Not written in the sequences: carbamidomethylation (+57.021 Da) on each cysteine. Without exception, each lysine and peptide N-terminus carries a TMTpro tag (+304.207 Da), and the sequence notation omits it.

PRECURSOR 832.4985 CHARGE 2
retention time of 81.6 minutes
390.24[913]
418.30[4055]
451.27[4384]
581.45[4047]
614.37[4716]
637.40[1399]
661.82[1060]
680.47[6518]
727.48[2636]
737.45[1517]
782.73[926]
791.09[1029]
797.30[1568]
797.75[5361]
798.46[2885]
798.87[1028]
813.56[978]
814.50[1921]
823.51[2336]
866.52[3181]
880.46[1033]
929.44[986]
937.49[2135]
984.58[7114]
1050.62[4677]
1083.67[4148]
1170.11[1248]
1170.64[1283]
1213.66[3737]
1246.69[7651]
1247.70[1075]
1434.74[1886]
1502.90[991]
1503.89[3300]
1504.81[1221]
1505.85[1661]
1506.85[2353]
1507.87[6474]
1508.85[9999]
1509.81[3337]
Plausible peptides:
- LYVGEALYK - 99%
PTMs: only the fixed ones
Molecular formula: C67[13C]14H128N12[15N]4O20
Calculated mass: 1662.9842 Da
Bond coverage: 8 of 8
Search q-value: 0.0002
Protein match: Glycoside hydrolase (KY5_1385c, A0A291Q4G2)
Organism: Streptomyces formicae
Measured neutral mass: 1662.982 Da
Residues the ladder does not order: none
Peak labels:
1246.69  y_8
984.58  y_6
680.47  b_3
614.37  y_2
1050.62  b_7
451.27  y_1
1083.67  y_7
418.30  b_1
581.45  b_2
1213.66  b_8
866.52  b_5
798.46  y_4
727.48  y_3
823.51  precursor-H2O 2+
937.49  b_6
737.45  b_4
1247.70  y_8 isotope
390.24  a_1

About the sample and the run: Sample origin: Streptomyces formicae. Conditions of this sample: material: whole-cell biomass; medium: SFM agar; time: 5 days growth. The proteins had been digested by trypsin. Spectra were recorded on Orbitrap Eclipse using CID fragmentation. Expect fragment mass errors of up to 0.5 m/z.